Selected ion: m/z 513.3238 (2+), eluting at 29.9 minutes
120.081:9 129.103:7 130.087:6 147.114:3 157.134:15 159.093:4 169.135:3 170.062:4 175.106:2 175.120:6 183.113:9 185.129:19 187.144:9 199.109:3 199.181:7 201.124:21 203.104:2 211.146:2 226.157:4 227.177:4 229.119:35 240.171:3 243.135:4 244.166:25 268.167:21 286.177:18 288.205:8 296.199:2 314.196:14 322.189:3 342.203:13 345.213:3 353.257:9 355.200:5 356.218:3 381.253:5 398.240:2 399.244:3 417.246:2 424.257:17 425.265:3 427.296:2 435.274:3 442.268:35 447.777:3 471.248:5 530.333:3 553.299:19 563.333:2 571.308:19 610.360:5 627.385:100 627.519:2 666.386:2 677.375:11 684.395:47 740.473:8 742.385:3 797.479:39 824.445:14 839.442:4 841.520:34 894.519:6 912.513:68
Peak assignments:
m/z 627.39: y5
m/z 841.52: y7
m/z 268.17: b3-H2O
m/z 185.13: b2
m/z 286.18: b3
m/z 157.13: a2
m/z 314.20: y5²⁺
m/z 288.21: y2
m/z 740.47: y6
m/z 175.12: y1
m/z 381.25: b4-H2O
m/z 610.36: y5-NH3
m/z 530.33: y4
m/z 356.22: int LEL
m/z 447.78: y8-H2O²⁺
m/z 417.25: y3
Hits:
1. IATIPLELR - 0.99
PTMs: none; Molecular formula: C47H84N12O13; Theoretical neutral mass: 1024.6281 Da; Explained intensity: 34%; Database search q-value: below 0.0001; Precursor neutral mass: 1024.633 Da; Residues whose order the peaks leave open: I1-A2

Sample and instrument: The biological source of the sample is Desulfofundulus sp. TPOSR. The sample: strain: TPOSR (DSM 110707); genome: GCF_011393055.1; material: cells; treatment: lactate (20 mM) as electron donor; time: mid-exponential phase. The peptides come from proteins digested with trypsin. Recorded with HCD fragmentation (instrument: Orbitrap Exploris 480).